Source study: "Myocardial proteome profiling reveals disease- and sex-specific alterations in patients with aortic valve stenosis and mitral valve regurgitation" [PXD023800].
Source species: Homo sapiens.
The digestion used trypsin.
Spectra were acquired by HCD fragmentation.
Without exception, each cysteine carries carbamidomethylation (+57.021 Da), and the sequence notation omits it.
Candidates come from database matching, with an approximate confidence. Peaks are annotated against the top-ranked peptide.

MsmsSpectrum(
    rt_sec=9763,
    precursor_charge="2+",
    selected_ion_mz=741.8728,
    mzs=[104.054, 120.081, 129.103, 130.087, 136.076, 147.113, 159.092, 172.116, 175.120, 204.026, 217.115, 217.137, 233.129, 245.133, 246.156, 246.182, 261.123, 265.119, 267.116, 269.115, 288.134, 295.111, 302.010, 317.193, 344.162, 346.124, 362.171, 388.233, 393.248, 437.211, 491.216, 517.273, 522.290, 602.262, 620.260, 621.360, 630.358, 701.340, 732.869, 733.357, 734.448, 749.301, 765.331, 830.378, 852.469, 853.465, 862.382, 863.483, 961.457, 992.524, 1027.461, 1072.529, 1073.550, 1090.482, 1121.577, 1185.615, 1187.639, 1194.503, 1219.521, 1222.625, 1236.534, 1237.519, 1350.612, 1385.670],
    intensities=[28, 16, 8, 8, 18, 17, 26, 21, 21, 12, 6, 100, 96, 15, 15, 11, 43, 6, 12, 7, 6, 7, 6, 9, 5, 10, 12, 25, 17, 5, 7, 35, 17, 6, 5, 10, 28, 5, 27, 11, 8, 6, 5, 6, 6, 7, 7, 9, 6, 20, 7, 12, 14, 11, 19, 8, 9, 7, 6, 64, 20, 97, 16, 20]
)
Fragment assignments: 147.11: y1, 246.18: y2, 393.25: y3, 522.29: y4, 621.36: y5, 734.45: y6, 863.48: y7, 992.52: y8, 1121.58: y9, 1222.63: y10, 1385.67: y11, 261.12: b2, 362.17: b3, 491.22: b4, 620.26: b5, 749.30: b6, 862.38: b7, 961.46: b8, 1090.48: b9, 129.10: y1-H2O, 130.09: y1-NH3, 344.16: b3-H2O, 233.13: a2, 732.87: parent-H2O²⁺, 733.36: parent-NH3²⁺, 265.12: internal YT, 120.08: F immonium, 136.08: Y immonium
First choice: PYTEEELVEFVK
Match probability: 0.99
Modifications: none
Matched intensity: 45%
Bond coverage: 11 of 11
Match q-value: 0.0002
Protein match: Calsequestrin-2 (CASQ2, O14958)
Residues: 231-242
Precursor neutral mass: 1481.731 Da
Stretches of unproven order: none